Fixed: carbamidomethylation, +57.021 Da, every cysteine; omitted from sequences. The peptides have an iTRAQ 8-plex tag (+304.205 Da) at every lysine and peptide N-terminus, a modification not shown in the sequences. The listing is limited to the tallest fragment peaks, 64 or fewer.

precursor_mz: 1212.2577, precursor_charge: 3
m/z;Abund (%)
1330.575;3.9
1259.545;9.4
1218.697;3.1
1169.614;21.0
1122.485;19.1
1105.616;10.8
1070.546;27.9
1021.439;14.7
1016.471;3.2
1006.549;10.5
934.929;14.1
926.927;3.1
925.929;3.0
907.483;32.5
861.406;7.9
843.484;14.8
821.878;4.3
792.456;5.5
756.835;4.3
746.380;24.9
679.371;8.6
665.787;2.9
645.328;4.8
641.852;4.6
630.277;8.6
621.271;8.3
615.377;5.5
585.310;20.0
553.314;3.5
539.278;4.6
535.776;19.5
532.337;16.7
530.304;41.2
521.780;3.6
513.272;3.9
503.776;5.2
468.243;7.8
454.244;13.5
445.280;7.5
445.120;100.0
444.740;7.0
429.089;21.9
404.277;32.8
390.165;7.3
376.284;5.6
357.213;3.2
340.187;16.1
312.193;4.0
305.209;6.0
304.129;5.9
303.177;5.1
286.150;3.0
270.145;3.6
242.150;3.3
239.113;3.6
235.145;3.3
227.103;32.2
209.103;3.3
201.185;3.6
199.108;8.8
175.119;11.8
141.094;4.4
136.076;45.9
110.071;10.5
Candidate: VQM[Oxidation]LDYVISSFYPEIQAAHTCDTDNIQR
Confidence: confident
PTMs: oxidation on M3; Calculated mass: 3633.7386 Da; Matched intensity: 70%; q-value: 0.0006; Order not fixed by the main ion series: I8-F11, P13-E14, I15-A17, N25-I26
Peak assignments: 175.119: y1 | 303.177: y2 | 530.304: y4 | 645.328: y5 | 746.380: y6 | 861.406: y7 | 1021.439: y8 | 1122.485: y9 | 1259.545: y10 | 630.277: y10^2 | 1330.575: y11 | 665.787: y11^2 | 821.878: y14^2 | 934.929: y16^2 | 1016.471: y17^2 | 404.277: b1 | 532.337: b2 | 679.371: b3 | 792.456: b4 | 907.483: b5 | 1070.546: b6 | 1169.614: b7 | 286.150: y2-NH3 | 513.272: y4-NH3 | 621.271: y10-H2O^2 | 756.835: y13-NH3^2 | 925.929: y16-H2O^2 | 615.377: b3-CH4SO | 843.484: b5-CH4SO | 1006.549: b6-CH4SO | 1105.616: b7-CH4SO | 1218.697: b8-CH4SO | 376.284: a1 | 199.108: int PE-CO | 209.103: int AH | 227.103: int PE | 239.113: int HT | 242.150: int IQ | 340.187: int PEI | 390.165: int YPE | 468.243: int PEIQ | 539.278: int PEIQA | 110.071: imm(H) | 136.076: imm(Y) | 305.209: intact tag

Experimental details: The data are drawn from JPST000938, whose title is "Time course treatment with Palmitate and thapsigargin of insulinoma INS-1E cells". Organism(s): Rattus rattus. The sample: material: INS-1E insulinoma cells; strain: INS-1E. Digestion of the proteins employed trypsin. Mass spectrometer LTQ Orbitrap Velos, fragmentation HCD.